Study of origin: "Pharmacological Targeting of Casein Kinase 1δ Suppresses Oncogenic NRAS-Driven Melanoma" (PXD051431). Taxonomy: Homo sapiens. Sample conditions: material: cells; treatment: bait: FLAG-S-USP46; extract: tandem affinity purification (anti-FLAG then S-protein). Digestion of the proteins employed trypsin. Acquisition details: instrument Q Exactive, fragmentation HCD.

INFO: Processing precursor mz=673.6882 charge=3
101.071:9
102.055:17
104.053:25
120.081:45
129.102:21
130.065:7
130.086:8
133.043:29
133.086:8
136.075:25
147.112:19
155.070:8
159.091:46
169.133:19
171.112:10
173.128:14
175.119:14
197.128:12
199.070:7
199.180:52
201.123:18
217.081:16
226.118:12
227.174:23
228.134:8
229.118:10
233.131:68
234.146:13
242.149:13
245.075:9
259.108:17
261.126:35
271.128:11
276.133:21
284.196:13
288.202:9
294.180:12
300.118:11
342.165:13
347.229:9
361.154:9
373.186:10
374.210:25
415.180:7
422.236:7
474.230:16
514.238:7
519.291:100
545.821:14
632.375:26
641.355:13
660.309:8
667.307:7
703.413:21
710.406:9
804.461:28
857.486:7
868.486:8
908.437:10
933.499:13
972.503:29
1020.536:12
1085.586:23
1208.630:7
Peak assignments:
* 102.055 = Imm-E
* 104.053 = Imm-M
* 120.081 = Imm-F
* 129.102 = y1-H2O
* 130.086 = y1-NH3
* 147.112 = y1
* 199.180 = a2
* 226.118 = PGA internal
* 227.174 = b2
* 228.134 = VAG internal
* 276.133 = GAF internal
* 284.196 = b3
* 294.180 = y2
* 373.186 = PGAF internal
* 415.180 = GLDQ[+0.9840] internal
* 422.236 = y4
* 519.291 = y5
* 632.375 = y6
* 641.355 = b6
* 703.413 = y7
* 804.461 = y8
* 933.499 = y9
* 1020.536 = y10
What it could be:
#1 IIGLDQ[+0.9840]VAGMSETALPGAFK (prob. 95%)
PTMs: deamidation on Q6
Molecular formula: C90H147N21O29S
Theoretical neutral mass: 2018.0394 Da
Error: +1.7 ppm
Bond coverage: 12 of 19
Protein match: Myosin-9 (MYH9, P35579)
Protein positions: 618-637
Precursor neutral mass: 2018.043 Da
Order not fixed by the main ion series: L4-Q6, V7-M10, G17-A18